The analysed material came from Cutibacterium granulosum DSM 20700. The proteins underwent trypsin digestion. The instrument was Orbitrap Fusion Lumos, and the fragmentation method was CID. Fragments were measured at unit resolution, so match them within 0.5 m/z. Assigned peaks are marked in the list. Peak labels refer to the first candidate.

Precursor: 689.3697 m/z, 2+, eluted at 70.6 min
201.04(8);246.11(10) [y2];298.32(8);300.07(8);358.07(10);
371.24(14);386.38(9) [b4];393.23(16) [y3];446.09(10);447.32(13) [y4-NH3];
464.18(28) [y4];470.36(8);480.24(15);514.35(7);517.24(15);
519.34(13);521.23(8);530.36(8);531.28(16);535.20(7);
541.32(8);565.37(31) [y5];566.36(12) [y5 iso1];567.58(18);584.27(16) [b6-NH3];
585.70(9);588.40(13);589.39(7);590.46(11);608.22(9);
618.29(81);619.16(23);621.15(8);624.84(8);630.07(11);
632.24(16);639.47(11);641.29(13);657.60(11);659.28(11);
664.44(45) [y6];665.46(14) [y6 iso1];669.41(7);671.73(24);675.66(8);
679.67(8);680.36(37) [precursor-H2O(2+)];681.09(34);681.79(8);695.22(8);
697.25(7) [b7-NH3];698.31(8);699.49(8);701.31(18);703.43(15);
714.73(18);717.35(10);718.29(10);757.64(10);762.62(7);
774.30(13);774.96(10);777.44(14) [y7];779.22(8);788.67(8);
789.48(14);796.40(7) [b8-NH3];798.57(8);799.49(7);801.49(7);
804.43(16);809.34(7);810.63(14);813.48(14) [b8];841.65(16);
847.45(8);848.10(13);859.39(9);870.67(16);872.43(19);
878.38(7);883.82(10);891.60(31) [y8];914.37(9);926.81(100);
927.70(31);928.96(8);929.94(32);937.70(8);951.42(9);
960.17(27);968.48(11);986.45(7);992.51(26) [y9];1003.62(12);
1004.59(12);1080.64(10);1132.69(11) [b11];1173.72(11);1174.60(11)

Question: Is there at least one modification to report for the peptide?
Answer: None.

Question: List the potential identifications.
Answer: AGWATNIVTAFAR
Certainty: very high, 99%
Close rivals: none close

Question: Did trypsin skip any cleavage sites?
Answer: None.

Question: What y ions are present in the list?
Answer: y2, y3, y4, y5, y6, y7, y8 and y9.

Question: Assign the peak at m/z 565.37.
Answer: The ion y5 gives the peak at m/z 565.37; it corresponds to the last 5 residues (TAFAR), charge 1+.

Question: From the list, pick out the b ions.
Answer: b4, b8 and b11.